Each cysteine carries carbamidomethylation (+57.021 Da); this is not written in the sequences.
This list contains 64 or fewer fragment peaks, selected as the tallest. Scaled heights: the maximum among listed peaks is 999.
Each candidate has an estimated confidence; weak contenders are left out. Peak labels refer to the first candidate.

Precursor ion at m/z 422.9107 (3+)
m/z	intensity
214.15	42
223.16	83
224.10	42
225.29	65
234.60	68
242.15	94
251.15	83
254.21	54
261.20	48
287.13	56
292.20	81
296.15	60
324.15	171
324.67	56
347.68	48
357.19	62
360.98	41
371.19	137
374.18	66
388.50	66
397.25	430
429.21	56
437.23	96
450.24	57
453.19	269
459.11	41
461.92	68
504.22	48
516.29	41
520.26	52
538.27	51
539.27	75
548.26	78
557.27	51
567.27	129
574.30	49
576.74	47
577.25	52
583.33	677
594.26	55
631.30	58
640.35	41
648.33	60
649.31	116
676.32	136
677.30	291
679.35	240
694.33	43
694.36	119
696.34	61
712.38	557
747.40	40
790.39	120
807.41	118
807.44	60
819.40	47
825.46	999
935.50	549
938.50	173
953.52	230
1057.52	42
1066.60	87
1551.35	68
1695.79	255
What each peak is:
214.15 int(LQ-CO)
223.16 int(HI-CO)
242.15 int(LQ)
251.15 int(HI)
296.15 int(WH-CO)
324.15 int(WH)
371.19 int(QLE)
397.25 y3
429.21 int(LEW)
437.23 int(WHI)
453.19 int(EWH)
557.27 int(QLEW)
583.33 y4
694.36 y5-H2O
712.38 y5
807.44 y6-H2O
825.46 y6
935.50 y7-H2O
953.52 y7
1066.60 y8
Leading candidate: SLLQLEWHIK
Posterior probability: 0.99
PTMs: none | Formula: C60H95N15O15 | Bonds covered: 6 of 9 | Protein: tRNA (32-2'-O)-methyltransferase regulator THADA (Thada, A8C756) | Location: 443-452

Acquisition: This one is from Mus musculus. Cleavage enzyme: trypsin. Data acquired on timsTOF Pro. Multiply charged fragments may be listed at their singly charged m/z, since the data were charge-deconvoluted.